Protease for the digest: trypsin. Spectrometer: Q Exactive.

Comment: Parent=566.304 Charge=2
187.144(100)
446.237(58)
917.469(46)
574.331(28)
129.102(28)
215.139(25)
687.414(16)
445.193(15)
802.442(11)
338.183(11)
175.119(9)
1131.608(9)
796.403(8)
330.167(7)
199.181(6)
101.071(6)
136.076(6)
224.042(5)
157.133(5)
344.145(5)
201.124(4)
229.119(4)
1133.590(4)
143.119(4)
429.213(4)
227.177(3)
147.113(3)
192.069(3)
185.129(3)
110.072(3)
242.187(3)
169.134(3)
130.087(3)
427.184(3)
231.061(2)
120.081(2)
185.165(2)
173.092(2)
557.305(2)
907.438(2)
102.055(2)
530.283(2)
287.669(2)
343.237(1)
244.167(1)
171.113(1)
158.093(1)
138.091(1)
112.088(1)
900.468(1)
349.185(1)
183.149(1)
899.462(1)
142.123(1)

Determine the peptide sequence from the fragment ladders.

Precursor m/z 566.304, charge 2+, neutral mass 1130.593 Da.

Stepping through the y ions from the C-terminus, beginning from water plus a proton (19.018):
y1 175.119: +156.101 = R
y3 349.185: +174.066 = a gap that could be A + C, or S + S
y4 446.237: +97.052 = P
y5 574.331: +128.094 = K
y6 687.414: +113.083 = L/I
y7 802.442: +115.028 = D
y8 917.469: +115.027 = D
Remaining mass between the last y ion and MH+: 214.13 = a gap that could be L/I + T

b series read N-terminus first; origin at a proton (1.007):
b2 215.139: +214.132 = a gap that could be L/I + T
b3 330.167: +115.028 = D
b4 445.193: +115.026 = D

Combined: [gap 214.132]DDLKP[gap 174.066]R. These steps give only the mass of each gap. Read L as L or I.

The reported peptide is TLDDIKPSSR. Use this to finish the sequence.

The gap of 214.132 is TL, calculated 214.132.
The gap of 174.066 is SS, calculated 174.064.
Its calculated mass is 1130.593 Da, and the precursor gives 1130.593.

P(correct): 99%
Fragment annotation: {"imm(R-NH3)": 112.088, "y1-NH3": 158.093, "y1": 175.119, "a2": 187.144, "int LD-CO": 201.124, "b2": 215.139, "int LD": 229.119, "int DD": 231.061, "int IK": 242.187, "y5++": 287.669, "b3": 330.167, "int LDD": 344.145, "y3": 349.185, "b4-H2O": 427.184, "y4-NH3": 429.213, "b4": 445.193, "y4": 446.237, "parent-H2O++": 557.305, "y5": 574.331, "y6": 687.414, "y7": 802.442, "y8-H2O": 899.462, "y8": 917.469, "parent": 1131.608}